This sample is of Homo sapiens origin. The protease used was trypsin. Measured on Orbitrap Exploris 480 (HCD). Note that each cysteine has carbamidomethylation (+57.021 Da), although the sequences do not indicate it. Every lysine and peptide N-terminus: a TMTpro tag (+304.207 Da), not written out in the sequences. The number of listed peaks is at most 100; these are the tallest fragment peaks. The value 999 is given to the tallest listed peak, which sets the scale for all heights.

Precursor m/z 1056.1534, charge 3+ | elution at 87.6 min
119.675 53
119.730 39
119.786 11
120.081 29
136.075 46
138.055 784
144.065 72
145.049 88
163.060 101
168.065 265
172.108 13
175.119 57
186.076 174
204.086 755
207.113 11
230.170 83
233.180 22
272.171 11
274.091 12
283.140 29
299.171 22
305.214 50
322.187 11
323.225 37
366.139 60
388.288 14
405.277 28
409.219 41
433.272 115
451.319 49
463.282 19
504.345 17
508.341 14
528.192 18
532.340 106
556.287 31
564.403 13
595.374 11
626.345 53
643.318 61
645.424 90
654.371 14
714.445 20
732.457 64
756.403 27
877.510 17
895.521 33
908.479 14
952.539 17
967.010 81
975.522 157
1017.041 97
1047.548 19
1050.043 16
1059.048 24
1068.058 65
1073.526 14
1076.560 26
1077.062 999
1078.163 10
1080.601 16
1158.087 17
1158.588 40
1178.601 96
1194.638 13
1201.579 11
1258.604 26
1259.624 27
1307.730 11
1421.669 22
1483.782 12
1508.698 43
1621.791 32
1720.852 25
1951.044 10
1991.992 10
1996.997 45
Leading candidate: QVLSYGQN(HexNAc2Hex5)LSFSFR
P(correct): 90%
Competing matches: -
Modifications: an N-glycan of composition HexNAc2Hex5 on N8 | Chemical formula: C129[13C]7H213N23[15N]2O60 | Mass error: -5.6 ppm | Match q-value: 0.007 | From protein: Laminin subunit gamma-1 (LAMC1, P11047) | Location: 569-582 | Taxon: Homo sapiens | Neutral mass: 3165.438 Da | Stretches of unproven order: none
Fragment assignments: 120.081 imm(F), 136.075 imm(Y), 138.055 HexNAc fragment oxonium, 144.065 HexNAc fragment oxonium, 168.065 HexNAc-2H2O oxonium, 175.119 y1, 186.076 HexNAc-H2O oxonium, 204.086 HexNAc oxonium, 305.214 whole tag, 322.187 y2, 366.139 HexHexNAc oxonium, 405.277 a1, 409.219 y3, 433.272 b1, 504.345 a2, 528.192 Hex2HexNAc oxonium, 532.340 b2, 556.287 y4, 643.318 y5, 645.424 b3, 714.445 b4-H2O, 732.457 b4, 756.403 y6, 877.510 b5-H2O, 895.521 b5, 952.539 b6, 975.522 Y0 2+, 1077.062 Y1 2+, 1080.601 b7, 1178.601 Y2 2+, 1194.638 b8, 1259.624 Y3 2+, 1307.730 b9, 1421.669 Y5 2+